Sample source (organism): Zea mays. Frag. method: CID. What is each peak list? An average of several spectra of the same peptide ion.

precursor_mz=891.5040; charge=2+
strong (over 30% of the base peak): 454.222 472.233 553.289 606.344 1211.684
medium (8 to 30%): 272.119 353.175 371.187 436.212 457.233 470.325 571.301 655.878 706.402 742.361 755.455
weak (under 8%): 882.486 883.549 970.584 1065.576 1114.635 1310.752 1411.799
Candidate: [+42.0106]-AGTVTVPGSSKPSTPLLK
How sure: firm, 99%
Calculated monoisotopic mass: 1780.9935 Da; Share of listed intensity explained: 95%; Order not fixed by the main ion series: A1-T3, G8-S9, P12-T14, P15-K18
Explained peaks: b3 272.12, b4-H2O 353.18, b4 371.19, b5-H2O 454.22, internal PGSSK 457.23, y4 470.33, b5 472.23, b6-H2O 553.29, b6 571.30, y12++ 606.34, y13++ 655.88, y14++ 706.40, y7 755.46, prec-H2O++ 882.49, y8 883.55, y9 970.58, y11 1114.64, y12 1211.68, y13 1310.75, y14 1411.80